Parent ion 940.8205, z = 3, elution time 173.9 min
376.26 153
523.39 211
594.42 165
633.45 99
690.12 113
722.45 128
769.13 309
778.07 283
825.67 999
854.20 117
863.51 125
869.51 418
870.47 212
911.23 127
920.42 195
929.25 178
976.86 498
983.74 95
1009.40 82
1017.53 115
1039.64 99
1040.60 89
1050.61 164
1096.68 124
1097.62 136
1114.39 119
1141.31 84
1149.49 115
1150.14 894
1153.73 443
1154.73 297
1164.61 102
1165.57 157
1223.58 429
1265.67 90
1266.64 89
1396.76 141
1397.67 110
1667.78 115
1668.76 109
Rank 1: [TMT6plex]-IVDDC[Carbamidomethyl]GGAFTMGTIGGGIFQAFK[TMT6plex]
Assignment confidence: 0.99
Calculated monoisotopic mass: 2819.4392 Da; Precursor error: +0.2 ppm; Explained intensity: 79%; Backbone bonds with an ion: 14 of 22; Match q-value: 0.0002; Species: Mus musculus; Neutral mass: 2819.440 Da
Ion assignments: y(1) (376.26), y(2) (523.39), y(3) (594.42), b(10)++ (633.45), b(11)-H2O++ (690.12), y(4) (722.45), b(13)-H2O++ (769.13), b(13)++ (778.07), b(14)-H2O++ (825.67), b(15)-H2O++ (854.20), y(5) (869.51), y(5) iso1 (870.47), b(17)-H2O++ (911.23), b(17)++ (920.42), y(16)-H2O++ (929.25), b(18)++ (976.86), b(8) (1017.53), y(7) (1039.64), y(8) (1096.68), b(20)++ (1114.39), b(21)++ (1149.49), y(9) (1153.73), y(9) iso1 (1154.73), b(9) (1164.61), b(22)++ (1223.58), b(10) (1265.67), b(10) iso1 (1266.64), b(11) (1396.76), b(11) iso1 (1397.67), b(14) (1667.78), b(14) iso1 (1668.76)

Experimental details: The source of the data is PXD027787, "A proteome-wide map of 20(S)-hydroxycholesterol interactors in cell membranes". Species of origin: Mus musculus. The sample: strain: NIH3T3; material: cell lysate; extract: biotinylated 20(S)-hydroxycholesterol probe pulldown; method: TMT6plex labelling, real-time search. Cleaved with trypsin. Fragmented by CID. Fragment tolerance: 0.5 m/z.